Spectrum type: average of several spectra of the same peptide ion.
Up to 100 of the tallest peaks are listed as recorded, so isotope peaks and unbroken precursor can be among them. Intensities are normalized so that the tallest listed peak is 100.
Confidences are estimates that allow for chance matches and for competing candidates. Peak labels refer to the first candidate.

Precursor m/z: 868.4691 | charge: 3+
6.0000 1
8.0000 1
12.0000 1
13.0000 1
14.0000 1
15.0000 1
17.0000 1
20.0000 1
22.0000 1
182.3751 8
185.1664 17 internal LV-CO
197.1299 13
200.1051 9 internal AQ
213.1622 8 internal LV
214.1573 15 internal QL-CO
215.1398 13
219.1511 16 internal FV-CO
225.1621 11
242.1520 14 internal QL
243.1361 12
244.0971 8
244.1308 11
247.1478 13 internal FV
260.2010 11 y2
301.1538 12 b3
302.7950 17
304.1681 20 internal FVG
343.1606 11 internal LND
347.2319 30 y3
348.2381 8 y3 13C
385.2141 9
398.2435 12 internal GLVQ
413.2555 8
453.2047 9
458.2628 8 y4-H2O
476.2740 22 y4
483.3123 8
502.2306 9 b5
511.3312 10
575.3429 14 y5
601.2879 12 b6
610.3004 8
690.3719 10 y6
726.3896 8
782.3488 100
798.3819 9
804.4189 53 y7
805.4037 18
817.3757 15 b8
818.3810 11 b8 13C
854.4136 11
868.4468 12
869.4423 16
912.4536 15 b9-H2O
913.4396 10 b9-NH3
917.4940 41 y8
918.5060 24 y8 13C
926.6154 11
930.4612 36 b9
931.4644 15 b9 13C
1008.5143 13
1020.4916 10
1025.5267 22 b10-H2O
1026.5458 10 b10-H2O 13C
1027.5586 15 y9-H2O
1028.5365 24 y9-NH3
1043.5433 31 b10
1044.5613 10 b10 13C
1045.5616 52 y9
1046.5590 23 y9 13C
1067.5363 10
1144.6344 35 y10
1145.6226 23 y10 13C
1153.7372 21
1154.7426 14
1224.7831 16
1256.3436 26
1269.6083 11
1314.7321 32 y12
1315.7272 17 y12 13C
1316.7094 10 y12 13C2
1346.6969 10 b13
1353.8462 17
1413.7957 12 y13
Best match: TAQNSVTDLLFVGLVQLNDVESLK
Assignment confidence: firm, 99%
Modifications: none
Elemental formula: C115H191N29O39
Theoretical neutral mass: 2602.3854 Da
Matched intensity: 64%
Species: Escherichia coli

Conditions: Sample source (organism): Escherichia coli. Which fragmentation method? HCD.